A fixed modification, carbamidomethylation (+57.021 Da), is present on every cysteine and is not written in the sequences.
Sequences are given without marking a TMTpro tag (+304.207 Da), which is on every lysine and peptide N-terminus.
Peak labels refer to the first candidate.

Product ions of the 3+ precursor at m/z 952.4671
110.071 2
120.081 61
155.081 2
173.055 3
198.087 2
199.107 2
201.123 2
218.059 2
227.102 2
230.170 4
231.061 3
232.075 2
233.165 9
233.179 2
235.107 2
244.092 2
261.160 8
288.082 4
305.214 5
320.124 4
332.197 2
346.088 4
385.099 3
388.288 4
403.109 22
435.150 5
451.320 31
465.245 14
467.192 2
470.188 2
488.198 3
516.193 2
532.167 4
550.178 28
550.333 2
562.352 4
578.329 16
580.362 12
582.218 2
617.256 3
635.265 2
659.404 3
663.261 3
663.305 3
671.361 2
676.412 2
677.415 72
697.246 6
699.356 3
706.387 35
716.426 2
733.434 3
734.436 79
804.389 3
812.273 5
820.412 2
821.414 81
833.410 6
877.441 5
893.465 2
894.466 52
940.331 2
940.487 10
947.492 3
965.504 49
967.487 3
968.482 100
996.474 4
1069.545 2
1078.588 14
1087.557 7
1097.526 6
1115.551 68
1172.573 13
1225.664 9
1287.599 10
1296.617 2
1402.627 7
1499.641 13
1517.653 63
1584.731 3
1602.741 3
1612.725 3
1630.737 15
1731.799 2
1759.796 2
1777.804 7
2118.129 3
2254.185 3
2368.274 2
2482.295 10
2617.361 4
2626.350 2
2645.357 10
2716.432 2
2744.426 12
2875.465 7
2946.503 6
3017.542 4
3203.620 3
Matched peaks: 968.482: b5; 821.414: b4; 734.436: y4; 677.415: y3; 1115.551: b6; 1517.653: b10; 120.081: imm F; 894.466: y5; 965.504: y6; 706.387: b3; 451.320: y1; 403.109: int(GDDD); 578.329: b2; 1630.737: b11; 465.245: b1; 1078.588: y7; 1172.573: b7; 1499.641: b10-H2O; 580.362: y2; 940.487: a5; 1287.599: b8; 233.165: int(IF-CO); 1225.664: y8; 261.160: int(IF); 1087.557: a6; 1777.804: b12; 1402.627: b9; 833.410: y12-H2O++; 305.214: tag ion; 435.150: int(FGDD); 877.441: y5-NH3; 320.124: int(FGD); 288.082: int(GDD); 562.352: y2-H2O; 346.088: int(DDD); 659.404: y3-H2O; 1602.741: a11; 804.389: b4-NH3; 173.055: int(GD); 231.061: int(DD); 1612.725: b11-H2O; 947.492: y6-H2O; 218.059: int(CG); 227.102: int(PE); 232.075: int(AC); 716.426: y4-H2O; 332.197: int(FIA); 155.081: int(GP); 1759.796: b12-H2O; 199.107: int(PE-CO); 244.092: int(QD); 467.192: int(DFFG); 550.333: a2
Best hit: CLQDFFGDDDIFIACGPEK (near certain)
Chemical formula: C115[13C]14H193N25[15N]4O39S2
Monoisotopic mass: 2854.3803 Da
Error: -0.3 ppm
Bond coverage: 18 of 18
Protein match: Serine/threonine-protein kinase DCLK1 (Dclk1, A0A8I5ZWQ8)
Residues: 244-262
Organism: Rattus norvegicus
Precursor neutral mass: 2854.379 Da
Order not shown by the fragments: none

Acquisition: The material is from Rattus norvegicus. Conditions of this sample: material: hippocampus; time: young adult (8 weeks old at start); tmt mix: ethanol gavage and water gavage rats; fraction: 24. Digestion enzyme: trypsin. MS/MS acquired on Q Exactive HF.